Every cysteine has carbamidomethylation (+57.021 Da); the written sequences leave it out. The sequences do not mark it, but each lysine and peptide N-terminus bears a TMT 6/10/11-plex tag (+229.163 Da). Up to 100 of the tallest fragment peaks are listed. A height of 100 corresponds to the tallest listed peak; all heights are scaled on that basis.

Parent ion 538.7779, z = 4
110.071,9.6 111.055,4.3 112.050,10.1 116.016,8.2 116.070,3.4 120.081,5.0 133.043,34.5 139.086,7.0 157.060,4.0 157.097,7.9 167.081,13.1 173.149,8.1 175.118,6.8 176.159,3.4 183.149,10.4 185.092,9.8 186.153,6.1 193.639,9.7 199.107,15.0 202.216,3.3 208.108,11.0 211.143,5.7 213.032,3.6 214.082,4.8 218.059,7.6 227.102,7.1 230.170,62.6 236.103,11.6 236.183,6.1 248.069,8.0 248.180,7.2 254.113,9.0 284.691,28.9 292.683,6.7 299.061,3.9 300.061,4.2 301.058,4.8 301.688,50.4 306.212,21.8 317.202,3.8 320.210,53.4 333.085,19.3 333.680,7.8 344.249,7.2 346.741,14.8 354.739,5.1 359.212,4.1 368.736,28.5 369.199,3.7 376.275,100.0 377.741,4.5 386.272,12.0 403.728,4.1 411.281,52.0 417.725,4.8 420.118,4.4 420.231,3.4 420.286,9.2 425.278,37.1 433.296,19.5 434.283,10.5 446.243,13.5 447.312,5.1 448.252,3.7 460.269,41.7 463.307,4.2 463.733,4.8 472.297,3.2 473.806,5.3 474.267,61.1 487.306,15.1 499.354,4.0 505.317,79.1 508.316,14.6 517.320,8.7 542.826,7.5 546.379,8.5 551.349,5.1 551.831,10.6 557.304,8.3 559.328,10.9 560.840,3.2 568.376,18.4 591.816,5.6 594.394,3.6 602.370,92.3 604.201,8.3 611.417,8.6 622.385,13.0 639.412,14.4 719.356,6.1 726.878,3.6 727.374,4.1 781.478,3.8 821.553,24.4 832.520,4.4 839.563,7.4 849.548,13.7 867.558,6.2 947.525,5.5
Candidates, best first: {"RLS[Phospho]APLPSSCGDPEK": "secure"}
Modified residues: phosphorylation on S3
Formula: C83[13C]8H153N22[15N]2O31PS
Calculated mass: 2151.0801 Da
Share of listed intensity explained: 63%
Backbone bonds with an ion: 9 of 14
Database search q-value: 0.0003
Taxon: Homo sapiens
Ion assignments:
376.275  y1
505.317  y2
602.370  y3
301.688  y3^2+
386.272  b1
193.639  b1^2+
499.354  b2
333.680  b3^2+
369.199  b4^2+
417.725  b5^2+
947.525  b6
474.267  b6^2+
487.306  y2-H2O
292.683  y3-H2O^2+
568.376  b3-H3PO4
284.691  b3-H3PO4^2+
639.412  b4-H3PO4
320.210  b4-H3PO4^2+
368.736  b5-H3PO4^2+
849.548  b6-H3PO4
425.278  b6-H3PO4^2+
473.806  b7-H3PO4^2+
517.320  b8-H3PO4^2+
557.304  b8-H2O^2+
560.840  b9-H3PO4^2+
726.878  b12-H3PO4^2+
157.097  internal-PS-CO
167.081  internal-PS-H2O
183.149  internal-PL-CO
185.092  internal-PS
199.107  internal-PE-CO
211.143  internal-PL
218.059  internal-CG
227.102  internal-PE
248.069  internal-SC
333.085  internal-CGD
420.118  internal-SCGD
604.201  internal-PSSCGD
133.043  imm. C(cam)
230.170  intact tag
727.374  b12-H3PO4^2+ M+1

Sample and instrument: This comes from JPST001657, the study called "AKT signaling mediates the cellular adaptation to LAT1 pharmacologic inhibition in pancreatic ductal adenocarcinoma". The origin of the sample is Homo sapiens. Protein cleavage by trypsin. Recorded on Q Exactive.